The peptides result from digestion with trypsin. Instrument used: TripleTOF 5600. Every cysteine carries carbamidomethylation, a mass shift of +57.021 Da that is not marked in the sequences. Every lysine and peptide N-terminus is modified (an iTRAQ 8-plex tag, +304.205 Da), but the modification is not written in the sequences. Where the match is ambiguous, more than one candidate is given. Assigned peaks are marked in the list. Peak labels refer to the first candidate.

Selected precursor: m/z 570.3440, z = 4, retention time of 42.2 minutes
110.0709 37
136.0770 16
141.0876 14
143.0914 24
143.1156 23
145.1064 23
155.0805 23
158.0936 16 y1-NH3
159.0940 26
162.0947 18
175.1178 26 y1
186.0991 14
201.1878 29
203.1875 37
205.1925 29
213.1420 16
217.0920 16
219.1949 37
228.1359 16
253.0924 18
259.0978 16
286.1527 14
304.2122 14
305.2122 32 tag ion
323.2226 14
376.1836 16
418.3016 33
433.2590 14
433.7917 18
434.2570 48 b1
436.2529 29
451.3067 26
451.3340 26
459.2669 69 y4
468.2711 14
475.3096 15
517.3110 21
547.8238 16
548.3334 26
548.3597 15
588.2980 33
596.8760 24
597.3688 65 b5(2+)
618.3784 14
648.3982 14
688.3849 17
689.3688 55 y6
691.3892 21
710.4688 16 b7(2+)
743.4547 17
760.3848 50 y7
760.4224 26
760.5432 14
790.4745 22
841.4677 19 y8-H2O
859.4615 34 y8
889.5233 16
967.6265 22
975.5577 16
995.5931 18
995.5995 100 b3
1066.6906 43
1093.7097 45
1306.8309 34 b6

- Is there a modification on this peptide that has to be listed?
  No, there is none to report.

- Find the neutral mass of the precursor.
  2277.347 Da, i.e. (m/z − 1.00728) × 4.

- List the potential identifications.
  EKEVVLLVATEGQVR (confidence 0.99)

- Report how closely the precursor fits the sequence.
  The m/z should be 570.3452 in theory, so the error is -2.1 ppm.

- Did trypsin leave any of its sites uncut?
  Uncut after K2; total 1.

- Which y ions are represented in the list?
  y1, y4, y6, y7 and y8.

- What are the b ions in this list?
  b1, b3, b5, b6 and b7.